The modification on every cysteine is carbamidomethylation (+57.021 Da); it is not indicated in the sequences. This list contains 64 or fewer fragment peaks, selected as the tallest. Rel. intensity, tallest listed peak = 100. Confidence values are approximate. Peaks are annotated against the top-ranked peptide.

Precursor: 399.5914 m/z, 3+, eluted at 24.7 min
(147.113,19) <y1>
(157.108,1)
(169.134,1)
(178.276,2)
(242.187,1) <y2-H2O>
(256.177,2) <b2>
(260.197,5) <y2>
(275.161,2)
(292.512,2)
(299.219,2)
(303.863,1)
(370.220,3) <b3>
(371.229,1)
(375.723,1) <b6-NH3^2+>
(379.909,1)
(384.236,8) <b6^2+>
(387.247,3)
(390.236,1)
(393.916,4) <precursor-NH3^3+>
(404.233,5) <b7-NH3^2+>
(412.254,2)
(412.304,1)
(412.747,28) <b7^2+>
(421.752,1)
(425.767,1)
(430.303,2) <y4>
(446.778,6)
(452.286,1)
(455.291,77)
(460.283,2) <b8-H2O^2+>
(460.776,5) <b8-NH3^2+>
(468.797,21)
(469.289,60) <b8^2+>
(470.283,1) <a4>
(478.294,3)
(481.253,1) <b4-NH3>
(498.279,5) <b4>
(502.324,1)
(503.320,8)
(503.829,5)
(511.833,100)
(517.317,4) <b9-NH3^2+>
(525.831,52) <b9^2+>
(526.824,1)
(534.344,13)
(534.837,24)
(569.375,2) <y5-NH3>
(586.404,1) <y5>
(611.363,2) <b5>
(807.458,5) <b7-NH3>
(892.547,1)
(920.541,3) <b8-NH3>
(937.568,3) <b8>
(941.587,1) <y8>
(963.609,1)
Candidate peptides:
  RVNQLRGILK (99%)
PTMs: none; Molecular formula: C52H97N19O13; Monoisotopic mass: 1195.7513 Da; Backbone bonds with an ion: 8 of 9; Protein's organism: Homo sapiens; Order taken from the database: R1-V2

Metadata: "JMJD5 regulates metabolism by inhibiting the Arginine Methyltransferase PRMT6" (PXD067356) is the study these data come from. Organisms in this study: Homo sapiens and Mus musculus. Experimental condition: genotype: JMJD5 wild type. The digest was prepared with trypsin. Acquisition: HCD on Orbitrap Fusion Lumos.